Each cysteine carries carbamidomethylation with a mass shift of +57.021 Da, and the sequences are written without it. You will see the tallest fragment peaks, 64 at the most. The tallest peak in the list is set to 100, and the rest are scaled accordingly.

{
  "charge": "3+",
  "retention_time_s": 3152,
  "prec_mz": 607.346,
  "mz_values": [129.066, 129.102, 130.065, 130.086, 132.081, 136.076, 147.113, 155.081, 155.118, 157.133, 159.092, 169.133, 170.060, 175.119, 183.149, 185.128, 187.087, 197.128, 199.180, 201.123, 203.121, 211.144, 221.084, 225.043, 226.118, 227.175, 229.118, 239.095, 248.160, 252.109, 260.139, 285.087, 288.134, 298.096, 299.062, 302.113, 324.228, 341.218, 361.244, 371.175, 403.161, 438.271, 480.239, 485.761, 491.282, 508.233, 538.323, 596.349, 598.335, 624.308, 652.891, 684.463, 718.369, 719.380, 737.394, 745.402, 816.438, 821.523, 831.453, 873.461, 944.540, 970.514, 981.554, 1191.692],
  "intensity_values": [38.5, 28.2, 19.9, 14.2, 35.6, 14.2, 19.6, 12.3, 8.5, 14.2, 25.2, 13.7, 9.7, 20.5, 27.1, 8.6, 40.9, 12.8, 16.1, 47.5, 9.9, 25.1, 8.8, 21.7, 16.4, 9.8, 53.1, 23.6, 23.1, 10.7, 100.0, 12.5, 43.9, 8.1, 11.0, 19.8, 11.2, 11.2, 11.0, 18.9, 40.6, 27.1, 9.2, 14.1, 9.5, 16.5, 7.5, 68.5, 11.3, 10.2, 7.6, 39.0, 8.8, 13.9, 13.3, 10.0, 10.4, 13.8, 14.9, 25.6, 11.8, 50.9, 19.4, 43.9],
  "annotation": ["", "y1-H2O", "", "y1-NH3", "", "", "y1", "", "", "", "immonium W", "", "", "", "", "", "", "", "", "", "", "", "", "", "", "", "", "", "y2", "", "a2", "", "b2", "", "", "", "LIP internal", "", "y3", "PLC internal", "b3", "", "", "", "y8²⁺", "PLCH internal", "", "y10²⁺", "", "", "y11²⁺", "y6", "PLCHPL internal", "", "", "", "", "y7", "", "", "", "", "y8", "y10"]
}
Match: TWDLIPLCHPLLLTK
ID confidence: very strong, 99%
PTMs: only the fixed ones; Matched intensity: 41%; Backbone bonds with an ion: 10 of 14; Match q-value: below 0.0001; Protein's organism: Aliivibrio salmonicida; Measured neutral mass: 1819.016 Da; Order taken from the database: T1-W2, P6-L7, P10-L12

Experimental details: The sample material stems from Aliivibrio salmonicida LFI1238. Recorded for this sample: strain: LFI1238; medium: minimal medium with 1% beta-chitin as sole carbon source; time: mid-exponential phase. Proteolytic enzyme: trypsin. Instrument used: Q Exactive. Fragmentation used: HCD.